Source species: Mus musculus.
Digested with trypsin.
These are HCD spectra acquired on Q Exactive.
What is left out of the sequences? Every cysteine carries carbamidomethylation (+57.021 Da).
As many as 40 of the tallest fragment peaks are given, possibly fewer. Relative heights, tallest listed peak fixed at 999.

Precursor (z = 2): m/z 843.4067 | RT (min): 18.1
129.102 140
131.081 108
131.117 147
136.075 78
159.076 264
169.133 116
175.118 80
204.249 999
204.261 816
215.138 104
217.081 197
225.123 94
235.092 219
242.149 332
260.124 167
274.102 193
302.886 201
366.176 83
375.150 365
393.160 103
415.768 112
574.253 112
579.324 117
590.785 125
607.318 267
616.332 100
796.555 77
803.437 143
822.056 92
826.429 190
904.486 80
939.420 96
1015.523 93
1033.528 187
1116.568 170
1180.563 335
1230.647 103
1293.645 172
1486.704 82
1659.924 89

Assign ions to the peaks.
y4-H2O 375.150
b10 1180.563
b2 242.149
b5 607.318
y2 235.092
y2-H2O 217.081
y3-H2O 274.102
b9 1033.528
b11 1293.645
b10-CH4SO 1116.568
int TGT 260.124
b7 803.437
b10²⁺ 590.785
a5 579.324
int PVTEM[+15.9949] 574.253
y4 393.160
b2-NH3 225.123
b9-H2O 1015.523
int VEH 366.176
b8 904.486

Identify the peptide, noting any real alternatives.
LQVEHPVTEM[+15.9949]ITGTD (confidence 99%)

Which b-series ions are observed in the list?
b2, b5, b7, b8, b9, b10 and b11.

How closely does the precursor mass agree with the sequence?
Against the calculated m/z of 843.4062, the error is +0.6 ppm.

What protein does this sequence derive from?
Methylcrotonoyl-CoA carboxylase subunit alpha, mitochondrial (Mccc1, Q99MR8), residues 336 to 350.

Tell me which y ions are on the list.
y2 and y4.